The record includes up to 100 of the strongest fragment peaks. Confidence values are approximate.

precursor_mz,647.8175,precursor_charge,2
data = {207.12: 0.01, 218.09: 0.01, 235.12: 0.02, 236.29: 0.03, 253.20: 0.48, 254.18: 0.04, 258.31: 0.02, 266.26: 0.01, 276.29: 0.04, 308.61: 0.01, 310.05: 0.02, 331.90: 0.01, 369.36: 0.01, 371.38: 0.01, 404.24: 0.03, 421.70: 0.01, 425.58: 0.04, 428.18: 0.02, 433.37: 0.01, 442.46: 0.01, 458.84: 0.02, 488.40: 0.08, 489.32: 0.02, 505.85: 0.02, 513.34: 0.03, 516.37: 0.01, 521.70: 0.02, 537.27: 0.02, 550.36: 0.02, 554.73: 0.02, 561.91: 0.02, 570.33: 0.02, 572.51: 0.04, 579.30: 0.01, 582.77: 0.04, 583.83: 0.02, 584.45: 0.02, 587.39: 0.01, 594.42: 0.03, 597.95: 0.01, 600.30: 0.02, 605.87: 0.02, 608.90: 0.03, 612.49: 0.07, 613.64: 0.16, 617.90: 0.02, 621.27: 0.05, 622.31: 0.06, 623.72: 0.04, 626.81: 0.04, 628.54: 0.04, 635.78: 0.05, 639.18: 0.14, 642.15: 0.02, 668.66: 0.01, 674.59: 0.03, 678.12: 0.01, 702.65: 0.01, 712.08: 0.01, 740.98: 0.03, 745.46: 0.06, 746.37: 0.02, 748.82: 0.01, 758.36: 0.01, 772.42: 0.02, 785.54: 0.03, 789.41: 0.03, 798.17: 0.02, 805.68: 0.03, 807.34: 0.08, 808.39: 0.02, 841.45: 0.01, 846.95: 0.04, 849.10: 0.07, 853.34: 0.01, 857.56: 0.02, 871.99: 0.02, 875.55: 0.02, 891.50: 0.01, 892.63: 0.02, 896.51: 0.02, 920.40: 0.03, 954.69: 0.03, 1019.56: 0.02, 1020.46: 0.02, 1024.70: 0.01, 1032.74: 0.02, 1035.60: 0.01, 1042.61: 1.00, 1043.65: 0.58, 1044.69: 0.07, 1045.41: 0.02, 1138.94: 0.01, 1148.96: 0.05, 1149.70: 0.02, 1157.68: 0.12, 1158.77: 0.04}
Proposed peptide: HDPAEAADIVEK (0.99)
Modifications: none
Molecular formula: C55H87N15O21
Bonds covered: 7 of 11
Observed mass: 1293.620 Da
Explained peaks:
276.29	y2
488.40	y4
745.46	y7
1042.61	y10
1157.68	y11
253.20	b2
550.36	b5
621.27	b6
807.34	b8
920.40	b9
1019.56	b10
258.31	y2-H2O
857.56	y8-NH3
235.12	b2-H2O
789.41	b8-H2O
639.18	p-H2O^2
489.32	y4 M+1
746.37	y7 M+1
808.39	b8 M+1
1043.65	y10 M+1
1158.77	y11 M+1

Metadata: Sample source (organism): Eubacterium limosum. The sample: strain: ATCC 8486; material: cells; medium: defined medium with 50 mM proline betaine; treatment: growth substrate proline betaine. Proteins were digested with trypsin. MS used: Orbitrap Fusion. MS2 resolution: low (0.5 m/z tolerance).